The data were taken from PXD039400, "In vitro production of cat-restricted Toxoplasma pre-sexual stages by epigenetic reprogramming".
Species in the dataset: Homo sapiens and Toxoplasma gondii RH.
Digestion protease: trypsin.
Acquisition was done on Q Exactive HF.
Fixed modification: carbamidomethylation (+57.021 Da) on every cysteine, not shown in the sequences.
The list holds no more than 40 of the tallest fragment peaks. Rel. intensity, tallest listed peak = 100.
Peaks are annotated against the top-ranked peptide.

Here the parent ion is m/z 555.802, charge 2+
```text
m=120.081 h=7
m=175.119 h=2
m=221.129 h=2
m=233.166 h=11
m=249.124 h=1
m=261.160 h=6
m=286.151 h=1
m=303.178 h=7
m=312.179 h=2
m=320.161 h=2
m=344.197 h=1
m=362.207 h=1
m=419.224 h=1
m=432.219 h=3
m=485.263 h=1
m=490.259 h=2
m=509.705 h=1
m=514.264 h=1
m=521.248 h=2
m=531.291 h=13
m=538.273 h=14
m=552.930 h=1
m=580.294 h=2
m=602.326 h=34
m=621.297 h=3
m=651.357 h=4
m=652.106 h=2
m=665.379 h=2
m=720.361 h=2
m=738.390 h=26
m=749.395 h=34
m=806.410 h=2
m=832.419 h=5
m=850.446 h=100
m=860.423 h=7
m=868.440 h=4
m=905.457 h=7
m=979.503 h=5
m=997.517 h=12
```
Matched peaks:
mz,ion
175.12,y(1) +R
303.18,y(2) +Q
432.22,y(3) +E
531.29,y(4) +V
602.33,y(5) +A
749.40,y(6) +F
850.45,y(7) +T
997.52,y(8) +F
261.16,b(2) +LF
362.21,b(3) +T
286.15,y(2)-NH3
514.26,y(4)-NH3
979.50,y(8)-H2O
490.26,y(8)-H2O 2+
344.20,b(3)-H2O
233.17,a(2)
221.13,int. FT-CO
249.12,int. FT
320.16,int. TFA
120.08,imm(F)
First choice: LFTFAVEQR
Confidence in the match: near certain, 99%
Runners-up: none found
PTMs: none; Theoretical neutral mass: 1109.5869 Da; Backbone bonds with an ion: 8 of 8; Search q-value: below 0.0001; Order taken from the database: none